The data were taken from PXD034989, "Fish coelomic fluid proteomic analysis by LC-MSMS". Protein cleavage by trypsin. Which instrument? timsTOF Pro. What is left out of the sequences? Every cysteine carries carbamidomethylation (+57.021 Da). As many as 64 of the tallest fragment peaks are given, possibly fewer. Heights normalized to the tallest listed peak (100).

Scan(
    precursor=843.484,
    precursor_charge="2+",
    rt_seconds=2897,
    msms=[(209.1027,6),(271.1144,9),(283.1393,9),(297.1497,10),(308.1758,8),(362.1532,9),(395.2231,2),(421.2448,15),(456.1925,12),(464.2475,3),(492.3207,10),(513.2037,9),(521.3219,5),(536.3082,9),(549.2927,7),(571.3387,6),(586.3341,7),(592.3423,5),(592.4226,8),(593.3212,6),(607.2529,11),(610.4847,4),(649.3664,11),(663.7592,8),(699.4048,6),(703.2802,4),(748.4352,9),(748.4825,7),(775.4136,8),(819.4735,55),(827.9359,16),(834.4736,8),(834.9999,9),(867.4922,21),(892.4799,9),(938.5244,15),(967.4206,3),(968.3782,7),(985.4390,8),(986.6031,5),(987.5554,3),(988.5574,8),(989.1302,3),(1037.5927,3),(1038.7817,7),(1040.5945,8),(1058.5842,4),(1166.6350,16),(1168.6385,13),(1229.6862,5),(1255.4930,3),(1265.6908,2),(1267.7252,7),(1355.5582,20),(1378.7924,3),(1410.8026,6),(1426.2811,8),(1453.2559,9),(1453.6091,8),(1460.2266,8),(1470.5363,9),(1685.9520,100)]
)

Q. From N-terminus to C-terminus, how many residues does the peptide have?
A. It contains 17 residues.

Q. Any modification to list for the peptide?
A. No.

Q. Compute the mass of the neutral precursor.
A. (m/z − 1.00728) × 2 = 1684.953 Da.

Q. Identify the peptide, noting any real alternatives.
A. HAVIVEVAPAAGPVVEK
Match probability: 99%

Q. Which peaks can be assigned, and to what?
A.
* 1685.9520 = precursor
* 819.4735 = b8
* 867.4922 = y9
* 1166.6350 = y12
* 938.5244 = y10
* 649.3664 = b6
* 748.4352 = b7
* 308.1758 = b3
* 834.4736 = precursor-H2O(2+)
* 1040.5945 = b11-H2O
* 209.1027 = b2
* 571.3387 = y5
* 699.4048 = y7
* 1410.8026 = b15
* 1058.5842 = b11
* 1037.5927 = y11
* 1378.7924 = y14
* 987.5554 = b10
* 1265.6908 = y13

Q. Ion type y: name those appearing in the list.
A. y5, y7, y9, y10, y11, y12, y13 and y14.

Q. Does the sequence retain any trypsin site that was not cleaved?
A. No, none.

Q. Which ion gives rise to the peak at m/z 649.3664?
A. The ion b6 accounts for m/z 649.3664: the first 6 residues (HAVIVE), charge 1+.

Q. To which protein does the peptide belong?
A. Vitellogenin-2-like (LOC116055329, A0A8D0ADA5, Sander lucioperca), residues 1013 to 1029 (shared; other genes: 5).